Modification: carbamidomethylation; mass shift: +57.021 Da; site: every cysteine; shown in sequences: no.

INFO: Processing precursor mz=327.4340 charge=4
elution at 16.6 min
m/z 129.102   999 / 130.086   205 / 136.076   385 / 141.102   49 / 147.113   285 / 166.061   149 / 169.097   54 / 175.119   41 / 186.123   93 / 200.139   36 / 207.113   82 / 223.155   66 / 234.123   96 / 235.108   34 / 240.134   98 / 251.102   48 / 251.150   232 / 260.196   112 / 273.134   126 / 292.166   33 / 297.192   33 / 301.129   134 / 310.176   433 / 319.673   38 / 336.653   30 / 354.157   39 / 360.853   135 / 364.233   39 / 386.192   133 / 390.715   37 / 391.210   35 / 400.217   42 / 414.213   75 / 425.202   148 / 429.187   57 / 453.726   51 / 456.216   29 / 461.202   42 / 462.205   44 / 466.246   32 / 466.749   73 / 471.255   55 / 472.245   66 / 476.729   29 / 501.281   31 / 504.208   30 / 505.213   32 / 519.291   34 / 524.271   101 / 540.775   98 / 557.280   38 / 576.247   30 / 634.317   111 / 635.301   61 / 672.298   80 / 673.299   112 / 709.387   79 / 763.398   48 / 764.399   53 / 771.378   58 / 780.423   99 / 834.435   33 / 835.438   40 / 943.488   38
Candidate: IIHYAGKVDYK
How sure: confident
PTMs: none
Formula: C62H95N15O16
Theoretical neutral mass: 1305.7081 Da
Precursor mass error: -0.9 ppm
Matched intensity: 54%
Ion assignments: 129.102 (y1-18) | 310.176 (y2) | 136.076 (imm(Y)) | 147.113 (y1) | 130.086 (y1-17) | 425.202 (y3) | 360.853 (y9^3+) | 524.271 (y4) | 780.423 (y7) | 540.775 (y9^2+) | 709.387 (y6) | 414.213 (internal-IHY) | 472.245 (y8^2+) | 429.187 (internal-HYAG) | 763.398 (y7-17) | 400.217 (internal-GKVD) | 364.233 (b3) | 943.488 (y8) | 390.715 (y7^2+) | 292.166 (y2-18)

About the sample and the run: The sample analysed here came from Homo sapiens. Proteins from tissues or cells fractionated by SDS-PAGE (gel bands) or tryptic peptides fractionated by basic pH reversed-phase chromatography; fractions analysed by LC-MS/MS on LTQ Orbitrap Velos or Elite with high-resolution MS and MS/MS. Conditions of this sample: clinical group: histologically normal; time: adult; material: natural killer cells; extract: basic reversed-phase peptide fractionation; method: basic reversed-phase fractionation, LTQ Orbitrap Elite; fraction: 15. Fragmentation mode: HCD.